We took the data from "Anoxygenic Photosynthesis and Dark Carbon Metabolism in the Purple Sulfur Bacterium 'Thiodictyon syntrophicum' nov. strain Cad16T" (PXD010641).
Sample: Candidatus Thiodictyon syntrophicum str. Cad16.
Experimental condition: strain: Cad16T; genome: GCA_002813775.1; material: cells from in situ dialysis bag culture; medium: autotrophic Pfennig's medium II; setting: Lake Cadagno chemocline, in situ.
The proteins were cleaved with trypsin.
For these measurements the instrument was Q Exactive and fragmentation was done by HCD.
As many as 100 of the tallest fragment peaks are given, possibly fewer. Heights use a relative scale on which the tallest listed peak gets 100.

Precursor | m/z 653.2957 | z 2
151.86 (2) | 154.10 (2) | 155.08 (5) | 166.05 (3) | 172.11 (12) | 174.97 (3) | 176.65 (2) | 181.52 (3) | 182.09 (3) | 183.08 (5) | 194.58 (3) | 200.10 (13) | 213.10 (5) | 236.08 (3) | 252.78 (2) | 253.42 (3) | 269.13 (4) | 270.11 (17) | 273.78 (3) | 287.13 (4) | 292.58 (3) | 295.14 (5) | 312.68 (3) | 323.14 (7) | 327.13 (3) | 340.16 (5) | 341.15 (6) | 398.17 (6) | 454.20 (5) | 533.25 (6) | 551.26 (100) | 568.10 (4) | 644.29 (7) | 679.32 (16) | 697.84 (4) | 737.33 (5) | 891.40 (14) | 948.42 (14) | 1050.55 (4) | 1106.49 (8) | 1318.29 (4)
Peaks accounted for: 155.08 is internal GP; 172.11 is a2; 182.09 is b2-H2O; 183.08 is b2-NH3; 200.10 is b2; 213.10 is y2; 269.13 is b3-H2O; 270.11 is b3-NH3; 287.13 is b3; 327.13 is internal GPDG; 340.16 is y8 2+; 341.15 is b4-NH3; 398.17 is b5-NH3; 454.20 is y5; 533.25 is y6-H2O; 551.26 is y6; 644.29 is parent-H2O 2+; 679.32 is y8; 737.33 is b9-H2O; 891.40 is y10; 948.42 is y11; 1106.49 is y13
Hits:
1. QASAGPDGAPPSGHG (near certain, 99%)
Modifications: none
Theoretical neutral mass: 1304.5745 Da
Cleavages seen: 8 of 14
Protein match: Thioredoxin (THSYN_06650, A0A2K8U5I8)
Species: Candidatus Thiodictyon